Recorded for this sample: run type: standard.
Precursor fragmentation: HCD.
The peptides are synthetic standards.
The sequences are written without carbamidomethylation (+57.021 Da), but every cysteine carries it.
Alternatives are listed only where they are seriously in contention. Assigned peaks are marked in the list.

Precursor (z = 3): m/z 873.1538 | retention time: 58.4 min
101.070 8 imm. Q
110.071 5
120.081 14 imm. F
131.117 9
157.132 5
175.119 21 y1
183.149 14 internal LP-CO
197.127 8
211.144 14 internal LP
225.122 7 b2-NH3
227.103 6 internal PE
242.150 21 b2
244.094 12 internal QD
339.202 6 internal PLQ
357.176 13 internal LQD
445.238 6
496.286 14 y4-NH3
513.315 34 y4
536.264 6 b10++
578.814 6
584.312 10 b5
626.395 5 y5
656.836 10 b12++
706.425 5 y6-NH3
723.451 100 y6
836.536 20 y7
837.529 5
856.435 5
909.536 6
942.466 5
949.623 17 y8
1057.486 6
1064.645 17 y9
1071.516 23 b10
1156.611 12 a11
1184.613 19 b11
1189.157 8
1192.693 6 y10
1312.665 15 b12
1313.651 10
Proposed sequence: LQEGRPEFGGLQLQDLLPLPLQR
Assignment confidence: 99%
Modifications: none
Mass error: +0.3 ppm
Intensity explained: 84%
Bonds covered: 13 of 22
Observed mass: 2616.440 Da
Order not fixed by the main ion series: L1-Q2, E3-R5, P6-G10, P20-Q22